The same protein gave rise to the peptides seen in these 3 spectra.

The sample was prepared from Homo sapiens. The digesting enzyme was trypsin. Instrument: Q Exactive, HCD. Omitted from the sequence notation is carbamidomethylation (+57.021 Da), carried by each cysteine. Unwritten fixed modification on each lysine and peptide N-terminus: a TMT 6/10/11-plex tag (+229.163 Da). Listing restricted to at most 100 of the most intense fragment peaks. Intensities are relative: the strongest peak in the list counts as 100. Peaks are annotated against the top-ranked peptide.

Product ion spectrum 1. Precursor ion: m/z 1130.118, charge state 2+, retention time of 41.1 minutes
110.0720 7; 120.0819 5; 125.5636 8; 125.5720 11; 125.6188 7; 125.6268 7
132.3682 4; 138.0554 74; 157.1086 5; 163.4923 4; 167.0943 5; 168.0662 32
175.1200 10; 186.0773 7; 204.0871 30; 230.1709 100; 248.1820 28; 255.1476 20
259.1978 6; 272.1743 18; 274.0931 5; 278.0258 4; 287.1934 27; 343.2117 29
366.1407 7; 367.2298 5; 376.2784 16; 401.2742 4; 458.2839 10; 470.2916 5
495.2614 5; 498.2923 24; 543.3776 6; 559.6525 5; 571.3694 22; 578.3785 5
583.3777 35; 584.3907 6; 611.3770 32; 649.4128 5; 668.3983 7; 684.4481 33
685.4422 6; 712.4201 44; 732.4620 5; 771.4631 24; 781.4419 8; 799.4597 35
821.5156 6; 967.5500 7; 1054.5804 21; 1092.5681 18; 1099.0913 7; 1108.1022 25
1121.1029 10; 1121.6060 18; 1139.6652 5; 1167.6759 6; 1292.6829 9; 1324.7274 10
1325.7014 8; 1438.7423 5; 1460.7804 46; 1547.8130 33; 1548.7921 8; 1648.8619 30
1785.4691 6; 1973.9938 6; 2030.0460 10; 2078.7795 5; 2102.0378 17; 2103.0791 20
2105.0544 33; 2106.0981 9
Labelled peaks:
175.1200	y1+ +R
272.1743	y2+ +P
343.2117	y3+ +A
1092.5681	y10+
1292.6829	y12+ +SI
1460.7804	y14+ +PA
1547.8130	y15+ +S
1648.8619	y16+ +T
287.1934	b1+ +G
498.2923	b3+ +PN
611.3770	b4+ +L
712.4201	b5+ +T
799.4597	b6+ +S
967.5500	b8+ +PA
1054.5804	b9+ +S
1167.6759	b10+ +I
157.1086	y1-H2O+
255.1476	y2-NH3+
781.4419	b6-H2O+
259.1978	a1+
470.2916	a3+
583.3777	a4+
771.4631	a6+
1139.6652	a10+
1121.1029	precursor-H2O++
1121.6060	precursor-NH3++
120.0819	immonium F
230.1709	intact tag
Peptide call: GPNLTSPASITFTTGLEAPR
How sure: 0.99

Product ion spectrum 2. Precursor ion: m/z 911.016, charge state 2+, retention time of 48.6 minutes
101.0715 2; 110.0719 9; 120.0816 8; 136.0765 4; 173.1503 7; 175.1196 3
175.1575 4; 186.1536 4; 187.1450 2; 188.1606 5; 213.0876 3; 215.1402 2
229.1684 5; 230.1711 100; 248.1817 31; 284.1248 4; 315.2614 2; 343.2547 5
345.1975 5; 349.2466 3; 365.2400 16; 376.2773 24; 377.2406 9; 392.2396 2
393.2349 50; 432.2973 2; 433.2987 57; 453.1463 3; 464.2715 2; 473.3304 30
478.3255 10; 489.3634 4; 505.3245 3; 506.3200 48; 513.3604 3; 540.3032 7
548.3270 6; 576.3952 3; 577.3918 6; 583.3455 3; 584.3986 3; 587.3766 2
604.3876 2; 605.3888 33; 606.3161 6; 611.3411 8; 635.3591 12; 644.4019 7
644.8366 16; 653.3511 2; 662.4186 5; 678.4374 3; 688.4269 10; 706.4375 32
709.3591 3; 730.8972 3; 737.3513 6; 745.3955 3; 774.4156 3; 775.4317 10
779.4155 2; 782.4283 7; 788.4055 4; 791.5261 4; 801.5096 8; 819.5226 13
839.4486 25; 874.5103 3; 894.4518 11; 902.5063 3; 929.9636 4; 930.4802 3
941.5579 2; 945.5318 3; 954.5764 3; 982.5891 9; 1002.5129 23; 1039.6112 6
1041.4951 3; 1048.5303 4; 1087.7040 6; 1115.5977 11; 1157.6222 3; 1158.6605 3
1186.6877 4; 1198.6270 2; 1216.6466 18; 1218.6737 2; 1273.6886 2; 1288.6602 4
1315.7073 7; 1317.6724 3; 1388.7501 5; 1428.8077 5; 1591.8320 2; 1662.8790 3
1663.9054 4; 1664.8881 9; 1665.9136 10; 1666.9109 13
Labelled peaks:
376.2773	y1+ +K
433.2987	y2+ +G
548.3270	y3+ +D
635.3591	y4+ +S
782.4283	y5+ +F
839.4486	y6+ +G
1002.5129	y7+ +Y
1115.5977	y8+ +L
1216.6466	y9+ +T
1315.7073	y10+ +V
1428.8077	y11+ +L
393.2349	b1+ +Y
506.3200	b2+ +L
605.3888	b3+ +V
706.4375	b4+ +T
819.5226	b5+ +L
982.5891	b6+ +Y
1039.6112	b7+ +G
1198.6270	y9-H2O+
587.3766	b3-H2O+
688.4269	b4-H2O+
801.5096	b5-H2O+
365.2400	a1+
478.3255	a2+
577.3918	a3+
678.4374	a4+
791.5261	a5+
902.5063	precursor-NH3++
187.1450	internal TL-CO
215.1402	internal TL
120.0816	immonium F
136.0765	immonium Y
230.1711	intact tag
Peptide call: YLVTLYGFSDGK
How sure: 0.99

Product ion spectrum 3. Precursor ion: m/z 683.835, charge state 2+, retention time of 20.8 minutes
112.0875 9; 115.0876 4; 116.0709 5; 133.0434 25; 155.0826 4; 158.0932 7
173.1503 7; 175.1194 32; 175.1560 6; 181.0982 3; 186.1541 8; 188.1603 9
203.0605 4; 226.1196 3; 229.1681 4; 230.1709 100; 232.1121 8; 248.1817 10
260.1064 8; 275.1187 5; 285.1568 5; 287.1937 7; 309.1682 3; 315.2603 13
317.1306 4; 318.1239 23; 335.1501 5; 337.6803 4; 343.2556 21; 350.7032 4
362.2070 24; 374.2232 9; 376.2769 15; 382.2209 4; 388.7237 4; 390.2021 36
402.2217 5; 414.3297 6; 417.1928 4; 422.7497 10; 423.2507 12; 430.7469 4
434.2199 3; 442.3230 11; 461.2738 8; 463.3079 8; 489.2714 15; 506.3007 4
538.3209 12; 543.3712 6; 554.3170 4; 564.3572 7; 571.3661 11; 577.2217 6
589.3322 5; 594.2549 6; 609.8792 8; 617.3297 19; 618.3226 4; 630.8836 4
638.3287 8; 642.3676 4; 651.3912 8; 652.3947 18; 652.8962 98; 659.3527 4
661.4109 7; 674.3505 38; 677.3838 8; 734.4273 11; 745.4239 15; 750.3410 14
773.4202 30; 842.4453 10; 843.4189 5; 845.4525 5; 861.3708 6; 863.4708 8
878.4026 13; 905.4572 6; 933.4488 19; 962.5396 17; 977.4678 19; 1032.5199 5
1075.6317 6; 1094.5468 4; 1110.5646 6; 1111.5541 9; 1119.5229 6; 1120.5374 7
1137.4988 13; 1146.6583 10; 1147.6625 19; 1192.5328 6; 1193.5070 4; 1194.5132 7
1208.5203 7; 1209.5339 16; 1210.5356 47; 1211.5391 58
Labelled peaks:
175.1194	y1+ +R
335.1501	y2+ +C
434.2199	y3+ +V
594.2549	y4+ +C
750.3410	y6+ +GV
878.4026	y7+ +Q
977.4678	y8+ +V
390.2021	b1+ +C
489.2714	b2+ +V
617.3297	b3+ +Q
674.3505	b4+ +G
773.4202	b5+ +V
933.4488	b6+ +C
1032.5199	b7+ +V
158.0932	y1-NH3+
318.1239	y2-NH3+
417.1928	y3-NH3+
577.2217	y4-NH3+
861.3708	y7-NH3+
362.2070	a1+
461.2738	a2+
589.3322	a3+
745.4239	a5+
905.4572	a6+
285.1568	internal VQG
317.1306	internal GVC
112.0875	immonium R-NH3
133.0434	immonium C(cam)
230.1709	intact tag
Peptide call: CVQGVCVCR
How sure: 0.99

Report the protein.
Tenascin-X (TNXB, P22105).